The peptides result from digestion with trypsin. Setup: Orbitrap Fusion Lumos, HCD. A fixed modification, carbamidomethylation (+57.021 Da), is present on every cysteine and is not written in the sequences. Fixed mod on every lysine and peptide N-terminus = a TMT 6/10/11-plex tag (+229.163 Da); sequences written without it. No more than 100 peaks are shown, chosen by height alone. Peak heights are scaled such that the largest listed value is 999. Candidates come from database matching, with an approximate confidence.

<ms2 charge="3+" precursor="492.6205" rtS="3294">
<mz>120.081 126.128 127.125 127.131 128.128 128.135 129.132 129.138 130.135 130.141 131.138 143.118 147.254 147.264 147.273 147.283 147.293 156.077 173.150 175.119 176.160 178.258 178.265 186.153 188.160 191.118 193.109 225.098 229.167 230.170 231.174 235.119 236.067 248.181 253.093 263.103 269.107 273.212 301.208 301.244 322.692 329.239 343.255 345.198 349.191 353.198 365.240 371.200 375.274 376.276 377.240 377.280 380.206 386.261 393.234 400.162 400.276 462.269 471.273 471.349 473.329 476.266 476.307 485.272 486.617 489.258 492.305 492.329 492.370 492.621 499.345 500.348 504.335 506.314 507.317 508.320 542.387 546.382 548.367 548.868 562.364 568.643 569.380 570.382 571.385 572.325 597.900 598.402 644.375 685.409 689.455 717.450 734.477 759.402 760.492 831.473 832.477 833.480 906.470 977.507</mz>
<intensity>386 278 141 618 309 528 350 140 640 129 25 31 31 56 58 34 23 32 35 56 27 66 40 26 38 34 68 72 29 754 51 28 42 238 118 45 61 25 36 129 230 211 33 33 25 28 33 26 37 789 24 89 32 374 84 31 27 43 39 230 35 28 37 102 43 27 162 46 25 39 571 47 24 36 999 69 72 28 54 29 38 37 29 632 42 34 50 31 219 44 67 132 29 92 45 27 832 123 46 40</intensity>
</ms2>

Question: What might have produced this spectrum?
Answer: VGIAFDHMK - almost certain, 99%

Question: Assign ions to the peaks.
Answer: 376.276 = y1 | 507.317 = y2 | 644.375 = y3 | 322.692 = y3²⁺ | 759.402 = y4 | 380.206 = y4²⁺ | 906.470 = y5 | 977.507 = y6 | 489.258 = y6²⁺ | 329.239 = b1 | 386.261 = b2 | 499.345 = b3 | 570.382 = b4 | 717.450 = b5 | 832.477 = b6 | 485.272 = b7²⁺ | 371.200 = y4-H2O²⁺ | 476.266 = b7-H2O²⁺ | 301.244 = a1 | 471.349 = a3 | 542.387 = a4 | 689.455 = a5 | 486.617 = prec-H2O³⁺ | 492.621 = prec³⁺ | 225.098 = internal DH-CO | 253.093 = internal DH | 263.103 = internal FD | 269.107 = internal HM | 400.162 = internal FDH | 120.081 = imm(F) | 230.170 = whole tag | 126.128 = reporter ion | 127.125 = reporter ion | 127.131 = reporter ion | 128.128 = reporter ion | 128.135 = reporter ion | 129.132 = reporter ion | 129.138 = reporter ion | 130.135 = reporter ion | 130.141 = reporter ion | 131.138 = reporter ion | 231.174 = whole tag M+1 | 377.280 = y1 M+1 | 500.348 = b3 M+1 | 508.320 = y2 M+1 | 571.385 = b4 M+1 | 833.480 = b6 M+1

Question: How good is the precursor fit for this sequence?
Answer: Against the calculated m/z of 492.6197, the error is +1.7 ppm.